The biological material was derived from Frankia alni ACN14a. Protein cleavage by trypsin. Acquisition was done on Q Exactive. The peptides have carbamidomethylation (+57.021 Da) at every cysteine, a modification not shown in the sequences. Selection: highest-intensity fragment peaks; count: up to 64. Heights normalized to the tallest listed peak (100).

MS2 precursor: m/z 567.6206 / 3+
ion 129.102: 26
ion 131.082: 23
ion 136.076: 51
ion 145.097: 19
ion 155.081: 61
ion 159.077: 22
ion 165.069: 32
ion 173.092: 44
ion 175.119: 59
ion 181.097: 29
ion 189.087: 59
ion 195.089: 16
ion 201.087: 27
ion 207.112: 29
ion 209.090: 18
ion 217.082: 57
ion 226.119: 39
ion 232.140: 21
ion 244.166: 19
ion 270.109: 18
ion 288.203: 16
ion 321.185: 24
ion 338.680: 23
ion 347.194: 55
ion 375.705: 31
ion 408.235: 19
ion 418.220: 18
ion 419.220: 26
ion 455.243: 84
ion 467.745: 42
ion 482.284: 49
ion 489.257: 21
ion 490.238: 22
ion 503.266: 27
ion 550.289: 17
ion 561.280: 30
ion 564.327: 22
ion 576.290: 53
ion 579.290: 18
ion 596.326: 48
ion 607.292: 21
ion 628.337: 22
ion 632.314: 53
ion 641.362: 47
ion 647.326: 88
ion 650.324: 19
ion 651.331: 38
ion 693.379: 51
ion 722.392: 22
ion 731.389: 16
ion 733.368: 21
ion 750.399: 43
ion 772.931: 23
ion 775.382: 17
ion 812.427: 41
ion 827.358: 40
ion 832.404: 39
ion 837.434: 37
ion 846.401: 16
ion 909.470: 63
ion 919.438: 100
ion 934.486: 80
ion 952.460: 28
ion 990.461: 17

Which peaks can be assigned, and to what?
175.119: y1 +R, 288.203: y2 +L, 482.284: y4 +GH, 596.326: y5 +N, 693.379: y6 +P, 347.194: y6++, 750.399: y7 +G, 375.705: y7++, 837.434: y8 +S, 419.220: y8++, 952.460: y9 +D, 201.087: b2 +EA, 579.290: b6, 650.324: b7 +A, 408.235: y3-NH3, 338.680: y6-NH3++, 733.368: y7-NH3, 490.238: b5-H2O, 561.280: b6-H2O, 632.314: b7-H2O, 731.389: b8-H2O, 990.461: b11-H2O, 173.092: a2

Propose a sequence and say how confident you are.
EALGHAAVDSGPNGHLR, probability 99%

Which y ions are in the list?
y1, y2, y4, y5, y6, y7, y8 and y9.

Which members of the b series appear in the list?
b2, b6 and b7.

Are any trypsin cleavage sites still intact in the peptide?
No missed cleavages.